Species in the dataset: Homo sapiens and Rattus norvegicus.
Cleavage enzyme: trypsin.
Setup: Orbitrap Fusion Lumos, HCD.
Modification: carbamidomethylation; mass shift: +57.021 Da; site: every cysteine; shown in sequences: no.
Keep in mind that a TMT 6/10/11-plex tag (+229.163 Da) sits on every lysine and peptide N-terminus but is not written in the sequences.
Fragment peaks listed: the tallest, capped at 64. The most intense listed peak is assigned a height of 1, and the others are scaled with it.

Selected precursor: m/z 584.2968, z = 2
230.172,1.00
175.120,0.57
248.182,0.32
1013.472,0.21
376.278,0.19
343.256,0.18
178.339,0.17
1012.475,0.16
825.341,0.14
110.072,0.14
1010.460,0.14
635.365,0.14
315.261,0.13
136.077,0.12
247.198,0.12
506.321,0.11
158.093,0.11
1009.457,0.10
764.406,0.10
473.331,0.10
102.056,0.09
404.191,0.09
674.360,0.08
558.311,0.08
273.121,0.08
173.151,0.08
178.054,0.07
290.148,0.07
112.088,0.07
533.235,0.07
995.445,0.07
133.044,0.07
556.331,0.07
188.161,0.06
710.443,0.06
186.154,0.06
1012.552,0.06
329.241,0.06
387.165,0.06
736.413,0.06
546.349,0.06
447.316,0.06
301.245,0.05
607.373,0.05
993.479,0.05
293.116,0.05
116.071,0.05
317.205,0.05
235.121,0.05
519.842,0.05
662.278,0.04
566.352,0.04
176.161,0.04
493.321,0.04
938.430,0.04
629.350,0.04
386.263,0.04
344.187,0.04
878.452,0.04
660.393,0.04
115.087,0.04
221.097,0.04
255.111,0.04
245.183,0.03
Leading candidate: IYEENDR, very high, 99%
Chemical formula: C47[13C]4H79N12[15N]O18 | Precursor mass error: +1.7 ppm | Share of listed intensity explained: 50% | Bond coverage: 6 of 6 | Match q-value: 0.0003 | Residues whose order the peaks leave open: none
Fragment ions:
immonium E: 102.056
immonium R-NH3: 112.088
immonium Y: 136.077
y1-NH3: 158.093
y1: 175.120
whole tag: 230.172
y2-NH3: 273.121
y2: 290.148
a1: 315.261
b1: 343.256
y3-NH3: 387.165
y3: 404.191
b2: 506.321
y4: 533.235
a3: 607.373
b3: 635.365
y5: 662.278
a4: 736.413
b4: 764.406
y6: 825.341
b5: 878.452
b6: 993.479